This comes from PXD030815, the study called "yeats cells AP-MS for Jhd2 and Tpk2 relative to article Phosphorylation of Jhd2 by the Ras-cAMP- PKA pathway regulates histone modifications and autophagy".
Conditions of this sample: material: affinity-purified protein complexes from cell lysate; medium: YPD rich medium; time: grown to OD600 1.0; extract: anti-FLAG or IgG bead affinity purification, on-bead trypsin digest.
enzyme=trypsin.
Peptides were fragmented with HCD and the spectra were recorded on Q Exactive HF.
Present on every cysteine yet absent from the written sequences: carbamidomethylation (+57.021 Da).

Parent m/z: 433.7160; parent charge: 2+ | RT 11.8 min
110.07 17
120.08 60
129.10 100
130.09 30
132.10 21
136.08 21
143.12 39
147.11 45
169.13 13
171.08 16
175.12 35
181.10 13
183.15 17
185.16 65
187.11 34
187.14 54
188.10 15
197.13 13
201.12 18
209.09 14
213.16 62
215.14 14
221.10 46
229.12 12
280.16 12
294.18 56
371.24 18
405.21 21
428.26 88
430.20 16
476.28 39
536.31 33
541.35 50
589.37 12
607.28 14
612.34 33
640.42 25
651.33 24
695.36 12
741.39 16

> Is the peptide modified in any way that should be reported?
No, none to report.

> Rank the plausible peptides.
  NTDLEFK [98%]

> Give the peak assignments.
- y1-18, 129.10
- immonium F, 120.08
- y2, 294.18
- y1, 147.11
- y4, 536.31
- y1-17, 130.09
- y5, 651.33
- y3-18, 405.21
- a2, 188.10

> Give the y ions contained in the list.
y1, y2, y4 and y5.